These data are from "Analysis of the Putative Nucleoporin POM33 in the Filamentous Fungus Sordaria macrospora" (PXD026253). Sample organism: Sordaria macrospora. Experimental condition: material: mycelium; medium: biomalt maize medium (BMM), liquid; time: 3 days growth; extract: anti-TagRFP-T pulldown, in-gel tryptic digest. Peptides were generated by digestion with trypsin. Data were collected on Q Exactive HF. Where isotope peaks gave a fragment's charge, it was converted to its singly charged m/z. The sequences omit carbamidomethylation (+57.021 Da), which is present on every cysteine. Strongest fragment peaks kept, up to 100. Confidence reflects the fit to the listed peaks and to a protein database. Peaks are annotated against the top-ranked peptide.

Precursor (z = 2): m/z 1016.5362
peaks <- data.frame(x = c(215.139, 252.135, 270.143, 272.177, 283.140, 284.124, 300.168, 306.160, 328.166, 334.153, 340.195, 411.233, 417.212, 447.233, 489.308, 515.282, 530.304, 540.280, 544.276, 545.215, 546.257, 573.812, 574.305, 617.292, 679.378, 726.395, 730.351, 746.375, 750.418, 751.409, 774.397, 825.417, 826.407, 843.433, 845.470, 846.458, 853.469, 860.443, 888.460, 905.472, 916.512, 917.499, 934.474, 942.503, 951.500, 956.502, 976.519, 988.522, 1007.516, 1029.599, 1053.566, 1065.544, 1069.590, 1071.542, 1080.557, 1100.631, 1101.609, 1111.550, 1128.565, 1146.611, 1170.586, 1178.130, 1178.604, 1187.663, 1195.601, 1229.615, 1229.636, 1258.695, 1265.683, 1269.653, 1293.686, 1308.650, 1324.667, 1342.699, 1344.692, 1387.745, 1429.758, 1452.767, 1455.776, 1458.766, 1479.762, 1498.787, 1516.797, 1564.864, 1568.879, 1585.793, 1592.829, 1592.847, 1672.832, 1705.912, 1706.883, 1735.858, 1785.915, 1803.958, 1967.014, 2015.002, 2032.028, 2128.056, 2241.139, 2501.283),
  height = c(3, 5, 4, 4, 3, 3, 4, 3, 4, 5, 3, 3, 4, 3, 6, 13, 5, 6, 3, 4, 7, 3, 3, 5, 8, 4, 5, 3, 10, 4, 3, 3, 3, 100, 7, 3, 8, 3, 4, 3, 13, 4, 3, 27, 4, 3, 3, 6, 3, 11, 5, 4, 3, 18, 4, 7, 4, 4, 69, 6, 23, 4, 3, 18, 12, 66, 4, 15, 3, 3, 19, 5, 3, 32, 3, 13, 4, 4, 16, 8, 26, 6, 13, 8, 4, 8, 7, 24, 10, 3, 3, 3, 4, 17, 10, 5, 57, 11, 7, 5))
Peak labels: 489.308 (y4), 845.470 (y7), 916.512 (y8), 1029.599 (y9), 1100.631 (y10), 1187.663 (y11), 1258.695 (y12), 1387.745 (y13), 1458.766 (y14), 1706.883 (y16), 1803.958 (y17), 1785.915 (y17-H2O), 1007.516 (precursor-H2O²⁺)
Peptide matches: {"DIPTFAEASAIADQITQLK": "very likely, 90%"}
Modifications: none | Chemical formula: C90H146N22O31 | Calculated monoisotopic mass: 2031.0524 Da | Precursor mass error: +2.7 ppm | Cleavages seen: 11 of 18 | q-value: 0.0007 | Protein: ATP synthase subunit gamma (SMACR_04615, A0A8S9A2K9) | Protein positions: 159-177 | Precursor neutral mass: 2031.058 Da